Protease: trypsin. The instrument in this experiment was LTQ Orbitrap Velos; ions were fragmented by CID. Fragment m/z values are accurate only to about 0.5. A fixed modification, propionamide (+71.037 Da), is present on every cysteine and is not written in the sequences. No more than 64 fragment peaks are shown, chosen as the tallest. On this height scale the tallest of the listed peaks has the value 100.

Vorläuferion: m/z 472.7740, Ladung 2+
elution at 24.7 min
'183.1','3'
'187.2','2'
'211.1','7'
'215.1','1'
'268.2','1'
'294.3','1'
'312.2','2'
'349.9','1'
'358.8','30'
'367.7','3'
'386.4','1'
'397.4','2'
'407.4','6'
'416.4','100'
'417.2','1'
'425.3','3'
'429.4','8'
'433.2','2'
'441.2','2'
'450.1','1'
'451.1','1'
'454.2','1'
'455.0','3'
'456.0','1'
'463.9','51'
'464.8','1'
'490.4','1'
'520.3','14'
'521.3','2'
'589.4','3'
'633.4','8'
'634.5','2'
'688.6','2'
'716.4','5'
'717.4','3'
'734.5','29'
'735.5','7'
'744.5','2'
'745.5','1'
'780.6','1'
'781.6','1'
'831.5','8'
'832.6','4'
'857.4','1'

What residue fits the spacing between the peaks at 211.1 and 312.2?
The observed gap, 101.1, agrees with the residue mass of threonine (T), 101.0.

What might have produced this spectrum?
LPTLSNTAK
Confidence: 0.99

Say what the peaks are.
a2 at 183.1; b2 at 211.1; b3 at 312.2; y7-H2O 2+ at 358.8; y7 2+ at 367.7; y8 2+ at 416.4; b4 at 425.3; precursor-H2O 2+ at 463.9; y5 at 520.3; y5 isotope at 521.3; y6 at 633.4; y6 isotope at 634.5; y7-H2O at 716.4; y7 at 734.5; y7 isotope at 735.5; y8 at 831.5; y8 isotope at 832.6